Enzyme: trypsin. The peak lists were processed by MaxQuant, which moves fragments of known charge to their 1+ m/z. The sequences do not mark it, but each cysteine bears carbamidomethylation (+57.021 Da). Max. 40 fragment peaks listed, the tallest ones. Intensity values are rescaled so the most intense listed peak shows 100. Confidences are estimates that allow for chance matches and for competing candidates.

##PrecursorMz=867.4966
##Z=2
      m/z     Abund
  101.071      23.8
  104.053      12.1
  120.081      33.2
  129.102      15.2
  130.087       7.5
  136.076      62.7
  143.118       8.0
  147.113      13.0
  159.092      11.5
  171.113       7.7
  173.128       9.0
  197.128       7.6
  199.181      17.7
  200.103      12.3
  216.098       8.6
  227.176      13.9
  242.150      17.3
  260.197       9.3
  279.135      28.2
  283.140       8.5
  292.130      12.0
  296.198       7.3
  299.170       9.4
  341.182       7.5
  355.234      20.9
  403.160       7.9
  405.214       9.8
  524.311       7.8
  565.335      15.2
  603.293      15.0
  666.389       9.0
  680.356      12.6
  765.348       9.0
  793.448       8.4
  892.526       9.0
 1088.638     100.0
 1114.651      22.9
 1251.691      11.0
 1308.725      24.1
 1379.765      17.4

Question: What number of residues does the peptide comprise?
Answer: It contains 16 residues.

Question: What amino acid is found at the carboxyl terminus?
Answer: Lysine, i.e. K.

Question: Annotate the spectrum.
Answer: 1088.638: y10 | 136.076: imm(Y) | 1308.725: y12 | 101.071: imm(Q) | 355.234: b3 | 199.181: a2 | 1379.765: y13 | 242.150: int. LQ | 565.335: y5 | 129.102: y1-18 | 227.176: b2 | 147.113: y1 | 680.356: y6 | 200.103: int. QA | 292.130: int. AGY | 1251.691: y11 | 260.197: y2 | 892.526: y8 | 793.448: y7 | 524.311: int. PVVID | 197.128: int. PV | 130.087: y1-17 | 296.198: int. PVV

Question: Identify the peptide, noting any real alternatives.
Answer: ILQAGYPVVIDAAYLK
Probability correct: 99%

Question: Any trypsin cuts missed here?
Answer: The peptide contains none.

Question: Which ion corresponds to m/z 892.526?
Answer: The ion y8 gives the peak at m/z 892.526; it corresponds to the last 8 residues (VIDAAYLK), charge 1+.

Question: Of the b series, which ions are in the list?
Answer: b2 and b3.

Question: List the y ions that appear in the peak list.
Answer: y1, y2, y5, y6, y7, y8, y10, y11, y12 and y13.